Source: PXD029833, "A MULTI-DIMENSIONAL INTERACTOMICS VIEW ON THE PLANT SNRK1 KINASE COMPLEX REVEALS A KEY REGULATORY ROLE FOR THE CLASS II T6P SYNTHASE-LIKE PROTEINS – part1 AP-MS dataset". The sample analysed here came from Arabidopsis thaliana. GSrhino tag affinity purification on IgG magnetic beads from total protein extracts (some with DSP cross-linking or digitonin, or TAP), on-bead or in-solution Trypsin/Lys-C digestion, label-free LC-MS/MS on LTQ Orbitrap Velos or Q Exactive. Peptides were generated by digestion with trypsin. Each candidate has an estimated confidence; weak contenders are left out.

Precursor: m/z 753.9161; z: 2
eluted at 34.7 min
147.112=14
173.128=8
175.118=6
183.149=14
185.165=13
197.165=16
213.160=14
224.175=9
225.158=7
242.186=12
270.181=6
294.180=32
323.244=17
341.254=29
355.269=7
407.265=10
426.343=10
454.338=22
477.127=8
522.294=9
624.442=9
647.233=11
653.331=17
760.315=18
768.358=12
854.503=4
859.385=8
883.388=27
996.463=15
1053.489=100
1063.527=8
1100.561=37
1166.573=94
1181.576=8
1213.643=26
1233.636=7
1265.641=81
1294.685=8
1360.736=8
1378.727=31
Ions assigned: 147.112: y1 +K, 294.180: y2 +F, 407.265: y3 +I, 522.294: y4 +D, 653.331: y5 +M, 768.358: y6 +D, 883.388: y7 +D, 996.463: y8 +I, 1053.489: y9 +G, 1166.573: y10 +L, 1265.641: y11 +V, 1378.727: y12 +L, 242.186: b2 +KL, 341.254: b3 +V, 454.338: b4 +L, 624.442: b6 +GI, 854.503: b8 +DD, 1100.561: b10 +MD, 1213.643: b11 +I, 224.175: b2-H2O, 225.158: b2-NH3, 323.244: b3-H2O, 426.343: a4, 185.165: internal LV-CO, 213.160: internal LV, 270.181: internal VLG, 477.127: internal DDMD
Candidates, best first:
1) KLVLGIDDMDIFK | 99%
Elemental formula: C69H115N15O20S
Calculated mass: 1505.8164 Da
Precursor error: +0.9 ppm
Share of listed intensity explained: 84%
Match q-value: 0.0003